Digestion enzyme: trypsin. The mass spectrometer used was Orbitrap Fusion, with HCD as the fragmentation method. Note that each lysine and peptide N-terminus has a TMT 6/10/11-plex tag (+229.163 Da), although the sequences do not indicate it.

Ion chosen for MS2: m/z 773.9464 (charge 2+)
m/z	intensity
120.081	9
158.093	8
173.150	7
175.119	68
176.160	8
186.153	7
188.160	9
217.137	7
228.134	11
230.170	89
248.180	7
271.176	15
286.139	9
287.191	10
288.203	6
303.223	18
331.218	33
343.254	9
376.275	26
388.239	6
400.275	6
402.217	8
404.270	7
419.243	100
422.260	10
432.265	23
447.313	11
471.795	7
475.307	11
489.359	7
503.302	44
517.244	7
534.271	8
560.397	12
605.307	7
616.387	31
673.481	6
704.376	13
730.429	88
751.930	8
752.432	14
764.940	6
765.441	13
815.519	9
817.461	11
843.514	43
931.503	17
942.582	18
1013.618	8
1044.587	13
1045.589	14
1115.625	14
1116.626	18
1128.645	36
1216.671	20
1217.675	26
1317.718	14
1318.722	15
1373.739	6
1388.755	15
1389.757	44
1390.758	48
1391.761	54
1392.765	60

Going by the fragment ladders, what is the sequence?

The precursor ion at m/z 773.9464 carries charge 2+, so its neutral mass is 1545.878 Da.

y-ion ladder, read starting at the C-terminus, from H2O plus a proton (19.018):
y1 175.119: +156.101 = R
y2 288.203: +113.084 = L/I
y3 419.243: +131.040 = M
y4 534.271: +115.028 = D
y5 605.307: +71.036 = A
y6 704.376: +99.069 = V
y7 817.461: +113.085 = L/I
y8 931.503: +114.042 = N
y9 1044.587: +113.084 = L/I
y10 1115.625: +71.038 = A
y11 1216.671: +101.046 = T
Mass difference, last y ion to MH+: 330.21 = T with the terminal +229.16

b series (read from the N-terminus; start 1.007, a proton):
b1 331.218: +330.211 = T with the terminal +229.16
b2 432.265: +101.047 = T
b3 503.302: +71.037 = A
b4 616.387: +113.085 = L/I
b5 730.429: +114.042 = N
b6 843.514: +113.085 = L/I
b7 942.582: +99.068 = V
b8 1013.618: +71.036 = A
b9 1128.645: +115.027 = D
MH+ minus water minus the last b ion: 400.23 = a gap, not read here

The matched sequence, TTALNIVADMLR, has a theoretical mass of 1545.875 Da. Note that the steps do not separate L from I.

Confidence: very high, 99%
Assigned peaks: 158.09 y1-NH3, 175.12 y1, 228.13 internal-LN, 230.17 whole tag, 271.18 y2-NH3, 286.14 internal-VAD, 288.20 y2, 303.22 a1, 331.22 b1, 402.22 y3-NH3, 404.27 a2, 419.24 y3, 432.27 b2, 475.31 a3, 503.30 b3, 517.24 y4-NH3, 534.27 y4, 605.31 y5, 616.39 b4, 704.38 y6, 730.43 b5, 764.94 prec-H2O++, 815.52 a6, 817.46 y7, 843.51 b6, 931.50 y8, 942.58 b7, 1013.62 b8, 1044.59 y9, 1045.59 y9 iso1, 1115.63 y10, 1116.63 y10 iso1, 1128.65 b9, 1216.67 y11, 1217.68 y11 iso1